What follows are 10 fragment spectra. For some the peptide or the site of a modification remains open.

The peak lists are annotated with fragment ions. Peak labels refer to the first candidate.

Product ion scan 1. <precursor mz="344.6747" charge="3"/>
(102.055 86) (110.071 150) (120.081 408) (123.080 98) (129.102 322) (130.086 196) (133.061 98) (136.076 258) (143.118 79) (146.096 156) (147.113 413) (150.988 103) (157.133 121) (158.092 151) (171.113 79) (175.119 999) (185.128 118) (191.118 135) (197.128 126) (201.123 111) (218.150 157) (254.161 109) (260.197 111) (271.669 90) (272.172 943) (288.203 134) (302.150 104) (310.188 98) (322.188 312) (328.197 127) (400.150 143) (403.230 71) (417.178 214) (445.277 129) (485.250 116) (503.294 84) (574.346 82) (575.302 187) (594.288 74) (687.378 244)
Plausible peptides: unknown

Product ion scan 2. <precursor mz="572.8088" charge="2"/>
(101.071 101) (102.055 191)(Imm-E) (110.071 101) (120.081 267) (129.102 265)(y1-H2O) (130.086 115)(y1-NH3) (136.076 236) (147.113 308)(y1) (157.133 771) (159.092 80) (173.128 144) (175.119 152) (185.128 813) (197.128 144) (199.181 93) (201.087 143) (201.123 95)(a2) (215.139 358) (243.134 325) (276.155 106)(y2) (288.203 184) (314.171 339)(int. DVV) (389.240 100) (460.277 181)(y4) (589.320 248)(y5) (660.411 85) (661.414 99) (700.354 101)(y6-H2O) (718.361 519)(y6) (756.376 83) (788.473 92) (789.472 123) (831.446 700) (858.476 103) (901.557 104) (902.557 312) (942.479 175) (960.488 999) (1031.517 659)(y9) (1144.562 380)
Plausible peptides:
- LDVVEELAEK 0.95
Modifications: none
Explained intensity: 30%
Protein match: Uncharacterized protein LOC107775577 (LOC107775577, A0A1S3YFV3)

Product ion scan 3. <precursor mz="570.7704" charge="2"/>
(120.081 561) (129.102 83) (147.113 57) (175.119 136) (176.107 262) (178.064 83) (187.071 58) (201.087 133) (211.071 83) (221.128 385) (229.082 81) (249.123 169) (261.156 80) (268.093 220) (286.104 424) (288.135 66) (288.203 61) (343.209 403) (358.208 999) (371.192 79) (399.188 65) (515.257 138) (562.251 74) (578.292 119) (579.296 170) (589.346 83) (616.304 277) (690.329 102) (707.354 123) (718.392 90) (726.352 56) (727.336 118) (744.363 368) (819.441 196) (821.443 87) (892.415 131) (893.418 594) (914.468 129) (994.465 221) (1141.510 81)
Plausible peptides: no confident match

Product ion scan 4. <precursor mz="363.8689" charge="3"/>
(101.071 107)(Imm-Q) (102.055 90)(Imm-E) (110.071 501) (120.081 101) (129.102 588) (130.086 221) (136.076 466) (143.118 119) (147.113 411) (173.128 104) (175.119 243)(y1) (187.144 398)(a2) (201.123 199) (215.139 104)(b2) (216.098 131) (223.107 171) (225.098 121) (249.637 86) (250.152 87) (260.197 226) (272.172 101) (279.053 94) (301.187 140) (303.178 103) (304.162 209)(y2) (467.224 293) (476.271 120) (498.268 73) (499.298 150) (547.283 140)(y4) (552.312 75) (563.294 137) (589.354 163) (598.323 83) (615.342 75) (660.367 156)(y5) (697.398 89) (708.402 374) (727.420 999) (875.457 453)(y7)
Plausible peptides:
- TISQIKDER 0.80
- other 0.20

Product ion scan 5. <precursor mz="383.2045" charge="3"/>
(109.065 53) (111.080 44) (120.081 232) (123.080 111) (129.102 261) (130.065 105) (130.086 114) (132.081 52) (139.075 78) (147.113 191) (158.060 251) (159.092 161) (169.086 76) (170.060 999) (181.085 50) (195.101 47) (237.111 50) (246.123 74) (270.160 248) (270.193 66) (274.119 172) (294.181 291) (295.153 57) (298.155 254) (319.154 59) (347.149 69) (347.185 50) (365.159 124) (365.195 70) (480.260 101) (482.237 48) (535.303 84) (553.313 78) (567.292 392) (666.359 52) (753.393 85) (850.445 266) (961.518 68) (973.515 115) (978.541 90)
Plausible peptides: not identified

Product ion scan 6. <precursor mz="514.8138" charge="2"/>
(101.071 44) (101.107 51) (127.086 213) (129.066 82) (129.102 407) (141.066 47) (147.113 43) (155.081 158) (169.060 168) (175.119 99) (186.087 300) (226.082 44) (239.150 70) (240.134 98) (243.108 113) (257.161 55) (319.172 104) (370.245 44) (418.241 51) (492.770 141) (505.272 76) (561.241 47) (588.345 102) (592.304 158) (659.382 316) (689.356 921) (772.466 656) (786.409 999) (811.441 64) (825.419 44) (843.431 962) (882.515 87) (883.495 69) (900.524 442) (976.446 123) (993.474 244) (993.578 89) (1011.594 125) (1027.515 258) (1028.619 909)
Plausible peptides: unassigned

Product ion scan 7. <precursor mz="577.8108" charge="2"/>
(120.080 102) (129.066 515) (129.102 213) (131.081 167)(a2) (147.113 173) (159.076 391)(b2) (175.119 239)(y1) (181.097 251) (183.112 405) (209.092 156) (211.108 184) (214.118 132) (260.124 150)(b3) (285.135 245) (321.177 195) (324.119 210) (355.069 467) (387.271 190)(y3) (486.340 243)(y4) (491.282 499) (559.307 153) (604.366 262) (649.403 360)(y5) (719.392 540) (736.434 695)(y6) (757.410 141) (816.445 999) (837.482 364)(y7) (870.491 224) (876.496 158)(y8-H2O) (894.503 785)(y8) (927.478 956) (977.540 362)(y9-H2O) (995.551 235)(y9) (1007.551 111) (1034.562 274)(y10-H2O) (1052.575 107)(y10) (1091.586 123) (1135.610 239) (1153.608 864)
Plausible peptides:
- TGTGTSYVVLR isolated at M+1 0.90
Modifications: none
Explained intensity: 36%

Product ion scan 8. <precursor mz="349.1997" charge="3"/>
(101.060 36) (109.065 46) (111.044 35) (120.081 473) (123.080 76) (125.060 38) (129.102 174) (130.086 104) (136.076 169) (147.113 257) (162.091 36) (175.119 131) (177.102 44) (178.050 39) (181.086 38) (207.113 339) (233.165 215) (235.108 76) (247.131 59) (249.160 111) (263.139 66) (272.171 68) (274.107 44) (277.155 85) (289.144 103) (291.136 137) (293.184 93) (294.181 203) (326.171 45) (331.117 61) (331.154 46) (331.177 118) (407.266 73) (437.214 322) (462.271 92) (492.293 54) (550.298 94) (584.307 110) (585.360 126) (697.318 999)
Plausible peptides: unknown

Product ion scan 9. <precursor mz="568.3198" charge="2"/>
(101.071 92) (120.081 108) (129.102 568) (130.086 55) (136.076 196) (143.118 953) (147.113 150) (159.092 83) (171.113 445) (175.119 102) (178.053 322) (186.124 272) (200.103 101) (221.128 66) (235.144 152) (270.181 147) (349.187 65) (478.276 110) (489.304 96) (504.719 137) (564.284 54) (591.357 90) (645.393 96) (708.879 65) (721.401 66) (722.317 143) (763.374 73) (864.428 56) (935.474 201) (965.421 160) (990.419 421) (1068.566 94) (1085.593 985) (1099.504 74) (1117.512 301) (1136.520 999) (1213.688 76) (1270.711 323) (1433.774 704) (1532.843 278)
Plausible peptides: none found

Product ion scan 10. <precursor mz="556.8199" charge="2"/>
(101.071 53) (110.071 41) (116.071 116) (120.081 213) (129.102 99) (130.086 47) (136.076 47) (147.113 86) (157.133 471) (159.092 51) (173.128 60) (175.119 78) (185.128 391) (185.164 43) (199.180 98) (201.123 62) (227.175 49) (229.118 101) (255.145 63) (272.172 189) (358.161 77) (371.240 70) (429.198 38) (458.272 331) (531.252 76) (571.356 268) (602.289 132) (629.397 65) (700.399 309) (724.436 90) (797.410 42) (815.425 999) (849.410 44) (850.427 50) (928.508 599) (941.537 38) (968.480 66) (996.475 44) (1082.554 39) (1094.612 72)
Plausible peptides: no confident match

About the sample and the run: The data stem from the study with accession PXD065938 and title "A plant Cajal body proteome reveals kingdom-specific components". Taxonomy: Nicotiana benthamiana. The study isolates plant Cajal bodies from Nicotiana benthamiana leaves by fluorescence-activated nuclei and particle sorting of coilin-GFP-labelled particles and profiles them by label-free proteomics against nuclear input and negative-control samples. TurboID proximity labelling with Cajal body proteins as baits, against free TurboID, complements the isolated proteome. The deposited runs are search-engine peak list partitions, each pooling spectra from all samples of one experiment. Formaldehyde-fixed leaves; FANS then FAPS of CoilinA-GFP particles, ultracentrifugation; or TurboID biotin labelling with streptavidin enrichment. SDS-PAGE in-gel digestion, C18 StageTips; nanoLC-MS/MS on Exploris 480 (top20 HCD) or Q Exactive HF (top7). The digesting enzyme was trypsin. Fragment m/z values are singly charged equivalents where a charge could be assigned, and as recorded otherwise.